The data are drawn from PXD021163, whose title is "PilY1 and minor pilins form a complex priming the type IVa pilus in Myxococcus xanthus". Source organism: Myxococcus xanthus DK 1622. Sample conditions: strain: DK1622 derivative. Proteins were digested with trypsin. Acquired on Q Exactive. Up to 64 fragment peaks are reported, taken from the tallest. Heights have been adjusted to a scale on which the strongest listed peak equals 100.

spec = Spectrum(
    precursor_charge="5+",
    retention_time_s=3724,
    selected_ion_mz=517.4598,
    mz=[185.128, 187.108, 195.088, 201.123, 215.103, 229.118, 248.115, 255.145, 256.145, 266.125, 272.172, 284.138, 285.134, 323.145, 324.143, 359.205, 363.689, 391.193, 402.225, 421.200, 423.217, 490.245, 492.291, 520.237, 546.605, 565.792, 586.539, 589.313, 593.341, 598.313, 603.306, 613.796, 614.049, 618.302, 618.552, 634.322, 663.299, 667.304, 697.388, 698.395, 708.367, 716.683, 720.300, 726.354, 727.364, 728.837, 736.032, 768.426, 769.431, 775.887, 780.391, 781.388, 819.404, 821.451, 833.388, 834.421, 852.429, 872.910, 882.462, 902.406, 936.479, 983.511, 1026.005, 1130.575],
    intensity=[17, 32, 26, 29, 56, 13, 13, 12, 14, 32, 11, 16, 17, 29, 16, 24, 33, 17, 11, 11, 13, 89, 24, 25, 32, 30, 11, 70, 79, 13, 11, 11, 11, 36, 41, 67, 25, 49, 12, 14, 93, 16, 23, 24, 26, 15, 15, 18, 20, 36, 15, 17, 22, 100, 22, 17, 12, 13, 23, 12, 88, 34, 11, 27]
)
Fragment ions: {"y6-H2O": 708.367, "y4": 490.245, "y5": 589.313, "y11(2+)": 634.322, "y13(2+)": 775.887, "y9": 983.511, "y6(2+)": 363.689, "y14(3+)": 546.605, "internal-AGH": 266.125, "internal-LS": 201.123, "internal-AGHG": 323.145, "internal-GH": 195.088, "y3": 359.205, "y8": 882.462, "y14(2+)": 819.404, "b10": 833.388, "b2": 185.128, "internal-HF": 285.134, "y22(3+)": 781.388, "y20(3+)": 716.683, "internal-PW": 284.138, "internal-WH": 324.143, "internal-PW-CO": 256.145, "y11(3+)": 423.217, "y2-NH3": 255.145, "y2": 272.172, "y16(3+)": 603.306, "y19(2+)": 1026.005, "internal-PWH": 421.200}
Possible sequences:
1) IAGHGPGGEGLSPWHFTGVHVMSPR [99%]
PTMs: none | Chemical formula: C116H171N35O31S | Theoretical neutral mass: 2582.2601 Da | Explained intensity: 47% | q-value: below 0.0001 | Taxon: Myxococcus xanthus | Observed mass: 2582.263 Da
Likely also present: KDPGLSVAIFESER, 3+, precursor 516.61. Ions: y3 391.193, y4 520.237, y5 667.304, b7 697.388, b8 768.426, y6 780.391